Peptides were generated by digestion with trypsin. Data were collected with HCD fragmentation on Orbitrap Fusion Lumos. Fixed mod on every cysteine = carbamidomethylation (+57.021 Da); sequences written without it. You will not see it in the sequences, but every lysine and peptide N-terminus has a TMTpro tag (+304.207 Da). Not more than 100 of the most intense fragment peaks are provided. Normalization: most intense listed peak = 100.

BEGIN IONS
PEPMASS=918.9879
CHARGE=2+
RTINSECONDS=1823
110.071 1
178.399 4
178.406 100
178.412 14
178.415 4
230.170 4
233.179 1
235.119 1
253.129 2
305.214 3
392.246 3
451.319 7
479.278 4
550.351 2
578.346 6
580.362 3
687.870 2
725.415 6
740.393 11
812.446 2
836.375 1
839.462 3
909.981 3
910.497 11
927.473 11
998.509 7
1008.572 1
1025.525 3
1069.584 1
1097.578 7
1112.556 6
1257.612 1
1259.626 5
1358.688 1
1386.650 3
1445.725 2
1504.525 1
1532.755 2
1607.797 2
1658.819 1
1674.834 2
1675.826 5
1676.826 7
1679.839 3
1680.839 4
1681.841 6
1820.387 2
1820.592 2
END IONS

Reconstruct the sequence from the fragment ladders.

Taking the precursor at m/z 918.9879 with its charge of 2+, we get a neutral mass of 1835.961 Da.

From the C-terminus, the y series, with water plus one proton (19.018) as its origin:
y1 451.319: +432.301 = K(+304.21)
y2 580.362: +129.043 = E
y3 740.393: +160.031 = C(+57.02)
y4 839.462: +99.069 = V
y5 910.497: +71.035 = A
y6 1025.525: +115.028 = D
y7 1112.556: +87.031 = S
y8 1259.626: +147.070 = F
y9 1358.688: +99.062 = V
y10 1445.725: +87.037 = S
Between the last y ion and the whole peptide (MH+): 391.24 = S with the terminal +304.21

Reading from the N-terminal end, the b series starts at a proton (1.007):
b1 392.246: +391.239 = S with the terminal +304.21
b2 479.278: +87.032 = S
b3 578.346: +99.068 = V
b4 725.415: +147.069 = F
b5 812.446: +87.031 = S
b6 927.473: +115.027 = D
b7 998.509: +71.036 = A
b8 1097.578: +99.069 = V
b9 1257.612: +160.034 = C(+57.02)
b10 1386.650: +129.038 = E
Whole peptide (MH+, less water) minus the last b ion: 432.31 = K(+304.21)

Calculated mass 1835.958 Da; matched peptide SSVFSDAVCEK.

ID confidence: very strong, 99%
Explained peaks: y1 at 451.319, y2 at 580.362, y3 at 740.393, y4 at 839.462, y5 at 910.497, y6 at 1025.525, y7 at 1112.556, y8 at 1259.626, y9 at 1358.688, y10 at 1445.725, b1 at 392.246, b2 at 479.278, b3 at 578.346, b4 at 725.415, b5 at 812.446, b6 at 927.473, b7 at 998.509, b8 at 1097.578, b9 at 1257.612, b10 at 1386.650, a3 at 550.351, a8 at 1069.584, p-H2O++ at 909.981, intact tag at 305.214